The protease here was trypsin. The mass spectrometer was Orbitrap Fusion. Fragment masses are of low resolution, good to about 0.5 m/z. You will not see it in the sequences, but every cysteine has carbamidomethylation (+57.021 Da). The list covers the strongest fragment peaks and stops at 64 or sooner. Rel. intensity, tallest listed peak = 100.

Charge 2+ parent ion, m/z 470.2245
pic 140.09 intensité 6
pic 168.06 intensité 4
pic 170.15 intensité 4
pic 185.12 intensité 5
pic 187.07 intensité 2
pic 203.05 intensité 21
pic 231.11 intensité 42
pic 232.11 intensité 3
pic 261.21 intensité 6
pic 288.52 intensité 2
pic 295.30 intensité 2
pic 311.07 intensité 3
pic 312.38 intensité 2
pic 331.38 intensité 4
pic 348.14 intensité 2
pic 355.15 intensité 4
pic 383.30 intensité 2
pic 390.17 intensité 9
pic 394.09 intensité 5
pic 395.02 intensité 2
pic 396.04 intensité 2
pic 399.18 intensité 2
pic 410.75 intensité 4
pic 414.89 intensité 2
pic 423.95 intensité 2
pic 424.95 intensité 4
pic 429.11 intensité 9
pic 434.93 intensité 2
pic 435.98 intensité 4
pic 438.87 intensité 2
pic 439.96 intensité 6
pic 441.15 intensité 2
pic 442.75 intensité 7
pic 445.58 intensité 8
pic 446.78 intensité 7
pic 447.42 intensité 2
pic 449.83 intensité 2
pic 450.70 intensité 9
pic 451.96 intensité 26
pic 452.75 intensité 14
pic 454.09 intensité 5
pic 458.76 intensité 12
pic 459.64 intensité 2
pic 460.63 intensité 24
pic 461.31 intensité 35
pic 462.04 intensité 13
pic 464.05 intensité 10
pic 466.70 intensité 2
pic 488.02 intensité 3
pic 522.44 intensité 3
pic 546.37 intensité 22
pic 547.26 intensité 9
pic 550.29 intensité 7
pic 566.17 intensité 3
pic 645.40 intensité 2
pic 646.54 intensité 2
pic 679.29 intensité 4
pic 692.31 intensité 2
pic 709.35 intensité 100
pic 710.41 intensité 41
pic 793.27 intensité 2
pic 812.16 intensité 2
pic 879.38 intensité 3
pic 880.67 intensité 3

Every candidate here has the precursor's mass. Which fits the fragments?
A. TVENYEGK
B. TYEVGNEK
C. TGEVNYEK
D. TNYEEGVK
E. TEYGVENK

Answer: E
Matched ions (b and y): 1 for A, 6 for B, 3 for C, 1 for D and 11 for E.

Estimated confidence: 99%
Labelled peaks:
203.05: a2
231.11: b2
261.21: y2
355.15: y6++
390.17: y3
394.09: b3
461.31: precursor-H2O++
462.04: precursor-NH3++
546.37: y5
547.26: y5 13C
550.29: b5
679.29: b6
709.35: y6
710.41: y6 13C